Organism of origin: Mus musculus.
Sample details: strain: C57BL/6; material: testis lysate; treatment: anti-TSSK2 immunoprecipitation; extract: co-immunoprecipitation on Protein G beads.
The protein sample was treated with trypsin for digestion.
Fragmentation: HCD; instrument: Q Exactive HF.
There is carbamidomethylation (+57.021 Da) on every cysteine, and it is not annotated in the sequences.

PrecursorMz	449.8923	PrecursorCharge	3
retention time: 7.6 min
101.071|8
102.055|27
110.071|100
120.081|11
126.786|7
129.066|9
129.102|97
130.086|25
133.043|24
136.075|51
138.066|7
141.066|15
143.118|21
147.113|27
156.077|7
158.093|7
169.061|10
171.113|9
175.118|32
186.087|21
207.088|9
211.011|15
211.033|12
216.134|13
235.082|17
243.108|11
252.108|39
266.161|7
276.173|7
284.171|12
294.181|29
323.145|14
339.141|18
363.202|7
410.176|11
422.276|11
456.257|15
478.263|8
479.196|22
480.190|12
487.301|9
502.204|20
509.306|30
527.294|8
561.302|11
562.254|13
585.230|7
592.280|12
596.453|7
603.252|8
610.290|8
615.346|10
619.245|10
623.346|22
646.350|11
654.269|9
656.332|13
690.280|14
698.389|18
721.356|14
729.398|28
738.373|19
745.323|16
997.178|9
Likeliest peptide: ANHSSLDNSKFK
ID confidence: 99%
PTMs: none | Chemical formula: C57H90N18O20 | Theoretical neutral mass: 1346.6579 Da | Error: -2.1 ppm | Protein: Ciliary microtubule inner protein 4 (Cimip4, Q9D9J2) | Protein positions: 31-42 | Taxon: Mus musculus | Residues whose order the peaks leave open: A1-N2, S5-L6
Peak annotations:
101.071|8 "unassigned"
102.055|27 "unassigned"
110.071|100 "imm. H"
120.081|11 "imm. F"
126.786|7 "unassigned"
129.066|9 "unassigned"
129.102|97 "y1-H2O"
130.086|25 "y1-NH3"
133.043|24 "unassigned"
136.075|51 "unassigned"
138.066|7 "unassigned"
141.066|15 "unassigned"
143.118|21 "unassigned"
147.113|27 "y1"
156.077|7 "unassigned"
158.093|7 "a2"
169.061|10 "b2-NH3"
171.113|9 "unassigned"
175.118|32 "unassigned"
186.087|21 "b2"
207.088|9 "unassigned"
211.011|15 "unassigned"
211.033|12 "unassigned"
216.134|13 "unassigned"
235.082|17 "unassigned"
243.108|11 "unassigned"
252.108|39 "unassigned"
266.161|7 "unassigned"
276.173|7 "unassigned"
284.171|12 "unassigned"
294.181|29 "y2"
323.145|14 "b3"
339.141|18 "unassigned"
363.202|7 "internal SKF"
410.176|11 "b4"
422.276|11 "y3"
456.257|15 "unassigned"
478.263|8 "unassigned"
479.196|22 "b5-H2O"
480.190|12 "b5-NH3"
487.301|9 "unassigned"
502.204|20 "unassigned"
509.306|30 "y4"
527.294|8 "unassigned"
561.302|11 "unassigned"
562.254|13 "unassigned"
585.230|7 "unassigned"
592.280|12 "b6-H2O"
596.453|7 "unassigned"
603.252|8 "unassigned"
610.290|8 "b6"
615.346|10 "unassigned"
619.245|10 "unassigned"
623.346|22 "y5"
646.350|11 "unassigned"
654.269|9 "unassigned"
656.332|13 "unassigned"
690.280|14 "unassigned"
698.389|18 "unassigned"
721.356|14 "y6-NH3"
729.398|28 "unassigned"
738.373|19 "y6"
745.323|16 "unassigned"
997.178|9 "unassigned"
Probably co-isolated: HNSYTCEATHK (3+, m/z 449.86): b2 252.108, y2 284.171, b3 339.141, y4 456.257, b4 502.204, b5 603.252, y6 745.323